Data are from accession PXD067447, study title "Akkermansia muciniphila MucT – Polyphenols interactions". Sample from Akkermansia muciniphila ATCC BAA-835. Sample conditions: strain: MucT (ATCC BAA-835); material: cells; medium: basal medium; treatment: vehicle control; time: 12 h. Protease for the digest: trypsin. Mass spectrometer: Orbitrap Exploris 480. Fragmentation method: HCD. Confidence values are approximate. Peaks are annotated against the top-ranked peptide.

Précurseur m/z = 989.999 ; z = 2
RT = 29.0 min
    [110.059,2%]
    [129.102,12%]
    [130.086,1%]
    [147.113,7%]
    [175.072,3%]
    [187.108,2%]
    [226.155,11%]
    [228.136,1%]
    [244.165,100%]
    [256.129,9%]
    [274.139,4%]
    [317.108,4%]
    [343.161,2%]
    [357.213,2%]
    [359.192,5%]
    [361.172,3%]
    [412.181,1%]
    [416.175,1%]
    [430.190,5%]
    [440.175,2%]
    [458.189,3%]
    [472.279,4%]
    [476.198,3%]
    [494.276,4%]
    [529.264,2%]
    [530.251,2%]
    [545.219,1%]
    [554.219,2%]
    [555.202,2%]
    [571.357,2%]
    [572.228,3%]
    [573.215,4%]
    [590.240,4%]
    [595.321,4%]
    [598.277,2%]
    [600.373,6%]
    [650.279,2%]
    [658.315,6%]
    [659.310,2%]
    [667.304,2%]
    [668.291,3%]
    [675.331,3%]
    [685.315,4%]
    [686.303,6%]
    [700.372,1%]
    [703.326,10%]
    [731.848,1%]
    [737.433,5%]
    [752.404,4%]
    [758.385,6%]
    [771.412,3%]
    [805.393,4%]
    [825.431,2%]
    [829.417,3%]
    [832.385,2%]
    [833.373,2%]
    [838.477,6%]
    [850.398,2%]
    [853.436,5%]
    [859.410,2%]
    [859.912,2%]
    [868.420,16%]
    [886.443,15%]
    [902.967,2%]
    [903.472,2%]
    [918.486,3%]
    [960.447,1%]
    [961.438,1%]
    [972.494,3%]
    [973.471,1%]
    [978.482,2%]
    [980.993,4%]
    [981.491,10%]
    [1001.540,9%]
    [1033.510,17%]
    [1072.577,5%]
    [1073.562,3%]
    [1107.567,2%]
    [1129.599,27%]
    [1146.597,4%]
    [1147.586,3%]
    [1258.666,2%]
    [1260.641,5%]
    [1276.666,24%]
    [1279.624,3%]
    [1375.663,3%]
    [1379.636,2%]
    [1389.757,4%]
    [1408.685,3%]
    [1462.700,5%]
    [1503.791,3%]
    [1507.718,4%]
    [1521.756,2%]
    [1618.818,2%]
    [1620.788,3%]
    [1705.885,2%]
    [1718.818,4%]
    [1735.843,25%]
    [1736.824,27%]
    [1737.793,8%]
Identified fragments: y2 244.165, y10 1129.599, b16 1735.843, y11 1276.666, b16 2+ 868.420, y1-H2O 129.102, y2-H2O 226.155, b7 703.326, precursor-NH3 2+ 981.491, y8 1001.540, b3-H2O 256.129, y1 147.113, y7 838.477, b7-NH3 686.303, y5 600.373, y6 737.433, y9 1072.577, y3 359.192, y15 2+ 853.436, int. SDNL 430.190, b6-NH3 573.215, b6 590.240, b7-H2O 685.315, precursor-H2O 2+ 980.993, y12 1389.757, y13 2+ 752.404, y4 472.279, int. SDN 317.108, b16-NH3 1718.818, b3 274.139, b14 1507.718, b2 175.072, b6-H2O 572.228, b5-H2O 458.189, b4 361.172, a7 675.331, b5 476.198, y13 1503.791, b15 1620.788, y16 2+ isotope 903.472, b16-NH3 2+ 859.912, int. KLD 357.213, y11-H2O 1258.666, b8 850.398, b13 1379.636, int. SV 187.108, b4-H2O 343.161, y14 1618.818, b16-H2O 2+ 859.410, b8-H2O 832.385, b8-NH3 833.373, y16 2+ 902.967, int. NL 228.136, b10-H2O 960.447, int. VSDN 416.175, b10-NH3 961.438, y1-NH3 130.086
Suggested sequence: SSVSDNLFGAYTHKLDPK [firm, 99%]
Formula: C88H135N23O29; Explained intensity: 70%; Bonds covered: 16 of 17; Residues the ladder does not order: none